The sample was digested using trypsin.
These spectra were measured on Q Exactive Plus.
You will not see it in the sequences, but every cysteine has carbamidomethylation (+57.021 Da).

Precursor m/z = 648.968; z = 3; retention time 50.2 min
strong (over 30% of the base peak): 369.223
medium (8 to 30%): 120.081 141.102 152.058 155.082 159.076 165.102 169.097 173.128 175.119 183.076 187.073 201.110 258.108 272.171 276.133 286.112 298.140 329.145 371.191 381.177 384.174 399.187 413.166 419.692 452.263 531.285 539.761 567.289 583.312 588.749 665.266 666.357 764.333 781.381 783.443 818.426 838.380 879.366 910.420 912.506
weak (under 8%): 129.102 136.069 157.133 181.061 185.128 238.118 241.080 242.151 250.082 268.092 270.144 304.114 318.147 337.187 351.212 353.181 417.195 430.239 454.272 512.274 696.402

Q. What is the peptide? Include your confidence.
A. ESSIIAPAPAEDVDT[Phospho]PPR (0.99)

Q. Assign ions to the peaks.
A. internal-AP-28 = 141.102, internal-IA-28 = 157.133, internal-AP = 169.097, y1 = 175.119, internal-IA = 185.128, y2 = 272.171, internal-PAE = 298.140, b3 = 304.114, internal-APAP = 337.187, y3-18 = 351.212, y3 = 369.223, b4-18 = 399.187, internal-PAED = 413.166, b4 = 417.195, y4-98 = 452.263, b5-18 = 512.274, y10-98(2+) = 539.761, y5-98 = 567.289, b6-18 = 583.312, y10(2+) = 588.749, y5 = 665.266, y6-98 = 666.357, y6 = 764.333, y7-98 = 781.381, y7 = 879.366, y8-98 = 910.420

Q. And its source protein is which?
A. Histone-lysine N-methyltransferase EZH2 (EZH2, Q15910), residues 473 to 490.

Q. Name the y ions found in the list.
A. y1, y2, y3, y5, y6, y7 and y10.

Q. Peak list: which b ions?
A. b3 and b4.

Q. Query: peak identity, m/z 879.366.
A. m/z: 879.366 | Ion: y7 | Description: the last 7 residues (DVDTPPR), charge 1+